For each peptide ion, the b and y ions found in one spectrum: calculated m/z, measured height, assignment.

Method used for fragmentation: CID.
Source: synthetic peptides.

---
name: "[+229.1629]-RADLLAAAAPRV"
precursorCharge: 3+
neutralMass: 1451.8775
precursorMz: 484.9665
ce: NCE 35
mz: [193.639, 229.158, 257.161, 274.187, 286.671, 328.198, 343.213, 371.240, 384.740, 386.271, 399.755, 435.274, 441.282, 442.277, 457.308, 470.793, 498.795, 506.311, 513.314, 534.314, 541.830, 572.335, 584.352, 590.356, 655.389, 668.407, 685.419, 768.473, 798.503, 869.541, 881.557]
intensity: [3, 2, 2, 1, 100, 1, 11, 7, 2, 3, 19, 37, 8, 23, 11, 26, 2, 19, 19, 2, 22, 2, 20, 3, 21, 8, 2, 6, 3, 2, 29]
assignment: ["b(1)++", "b(2)++", "y(5)++", "y(2)", "b(3)++", "y(7)++", "b(4)++", "y(3)", "y(8)++", "b(1)", "b(5)++", "b(6)++", "y(9)++", "y(4)", "b(2)", "b(7)++", "y(10)++", "b(8)++", "y(5)", "y(11)++", "b(9)++", "b(3)", "y(6)", "b(10)++", "y(7)", "b(11)++", "b(4)", "y(8)", "b(5)", "b(6)", "y(9)"]

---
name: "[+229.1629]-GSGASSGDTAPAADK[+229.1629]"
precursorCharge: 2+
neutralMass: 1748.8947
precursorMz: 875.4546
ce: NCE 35
mz: [287.192, 374.224, 376.276, 431.245, 491.303, 502.282, 562.340, 581.301, 589.314, 624.817, 633.377, 660.336, 676.346, 688.846, 730.430, 732.362, 733.368, 801.467, 848.395, 902.514, 949.442, 1017.541, 1020.480, 1074.563, 1161.595, 1188.569, 1248.627, 1259.607, 1319.664, 1374.633, 1376.686, 1463.718]
intensity: [2, 5, 64, 7, 12, 10, 8, 1, 9, 1, 4, 1, 9, 2, 65, 2, 7, 14, 100, 66, 16, 5, 45, 11, 5, 8, 11, 8, 3, 74, 5, 3]
assignment: ["b(1)", "b(2)", "y(1)", "b(3)", "y(2)", "b(4)", "y(3)", "y(10)++", "b(5)", "y(11)++", "y(4)", "y(12)++", "b(6)", "y(13)++", "y(5)", "y(14)++", "b(7)", "y(6)", "b(8)", "y(7)", "b(9)", "y(8)", "b(10)", "y(9)", "y(10)", "b(12)", "y(11)", "b(13)", "y(12)", "b(14)", "y(13)", "y(14)"]

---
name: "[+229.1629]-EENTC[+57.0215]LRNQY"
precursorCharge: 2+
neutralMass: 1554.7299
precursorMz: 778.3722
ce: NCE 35
mz: [310.140, 359.213, 424.183, 488.255, 566.785, 580.284, 602.298, 623.806, 687.835, 693.368, 703.346, 853.398, 863.377, 954.446, 976.461, 1068.489, 1132.562, 1197.532, 1246.605]
intensity: [1, 26, 3, 34, 38, 16, 25, 41, 100, 13, 21, 17, 41, 19, 38, 46, 7, 37, 2]
assignment: ["y(2)", "b(1)", "y(3)", "b(2)", "b(7)++", "y(4)", "b(3)", "b(8)++", "b(9)++", "y(5)", "b(4)", "y(6)", "b(5)", "y(7)", "b(6)", "y(8)", "b(7)", "y(9)", "b(8)"]

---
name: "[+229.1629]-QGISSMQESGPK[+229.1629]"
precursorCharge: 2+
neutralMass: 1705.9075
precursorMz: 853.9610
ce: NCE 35
mz: [358.229, 376.276, 415.250, 473.328, 528.334, 530.350, 546.781, 615.366, 617.382, 646.840, 675.350, 702.398, 746.425, 833.439, 874.483, 961.497, 1005.524, 1090.540, 1092.556, 1177.572, 1179.588, 1234.594, 1292.672, 1331.646, 1349.693]
intensity: [37, 19, 43, 50, 53, 44, 1, 31, 100, 1, 2, 27, 32, 28, 22, 37, 25, 75, 39, 34, 87, 35, 10, 8, 64]
assignment: ["b(1)", "y(1)", "b(2)", "y(2)", "b(3)", "y(3)", "y(8)++", "b(4)", "y(4)", "y(10)++", "y(11)++", "b(5)", "y(5)", "b(6)", "y(6)", "b(7)", "y(7)", "b(8)", "y(8)", "b(9)", "y(9)", "b(10)", "y(10)", "b(11)", "y(11)"]

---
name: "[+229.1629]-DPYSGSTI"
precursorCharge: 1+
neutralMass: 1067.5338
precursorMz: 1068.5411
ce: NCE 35
mz: [345.197, 377.203, 442.250, 464.235, 605.313, 627.298, 692.345, 724.351, 749.367, 836.399, 937.446]
intensity: [61, 2, 6, 7, 44, 1, 40, 100, 40, 74, 87]
assignment: ["b(1)", "y(4)", "b(2)", "y(5)", "b(3)", "y(6)", "b(4)", "y(7)", "b(5)", "b(6)", "b(7)"]

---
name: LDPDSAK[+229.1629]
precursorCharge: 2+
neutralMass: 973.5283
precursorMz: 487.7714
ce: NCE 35
mz: [229.118, 373.716, 376.276, 431.229, 447.313, 528.230, 534.345, 599.267, 649.372, 746.425]
intensity: [1, 100, 5, 2, 3, 2, 3, 3, 1, 3]
assignment: ["b(2)", "y(5)++", "y(1)", "y(6)++", "y(2)", "b(5)", "y(3)", "b(6)", "y(4)", "y(5)"]